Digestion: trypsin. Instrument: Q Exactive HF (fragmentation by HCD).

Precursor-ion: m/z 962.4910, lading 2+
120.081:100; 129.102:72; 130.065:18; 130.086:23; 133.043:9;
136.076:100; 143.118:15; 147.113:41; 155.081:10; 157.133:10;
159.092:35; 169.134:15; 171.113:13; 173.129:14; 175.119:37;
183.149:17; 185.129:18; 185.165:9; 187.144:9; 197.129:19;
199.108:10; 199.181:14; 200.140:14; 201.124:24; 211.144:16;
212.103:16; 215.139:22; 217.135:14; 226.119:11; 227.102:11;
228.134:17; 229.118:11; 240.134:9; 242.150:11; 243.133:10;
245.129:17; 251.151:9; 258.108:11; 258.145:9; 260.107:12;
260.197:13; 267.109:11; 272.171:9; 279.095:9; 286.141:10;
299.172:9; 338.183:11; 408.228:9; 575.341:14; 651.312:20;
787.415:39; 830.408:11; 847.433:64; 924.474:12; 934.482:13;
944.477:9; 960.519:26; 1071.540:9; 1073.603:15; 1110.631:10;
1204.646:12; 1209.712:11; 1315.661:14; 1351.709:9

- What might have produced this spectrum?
  LAMQEFMILPVGADNFK
Match confidence: 99%

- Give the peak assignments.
  120.081  immonium F
129.102  y1-H2O
130.086  y1-NH3
147.113  y1
157.133  a2
185.129  b2
228.134  internal VGA
408.228  y3
651.312  y6
830.408  y8-NH3
847.433  y8
960.519  y9
1073.603  y10
1204.646  y11
1351.709  y12

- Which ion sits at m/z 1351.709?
  For m/z 1351.709, the assignment is y12: the last 12 residues (FMILPVGADNFK), charge 1+.

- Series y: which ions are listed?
  y1, y3, y6, y8, y9, y10, y11 and y12.

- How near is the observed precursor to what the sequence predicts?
  m/z (calc) = 962.4890; error = +2.1 ppm.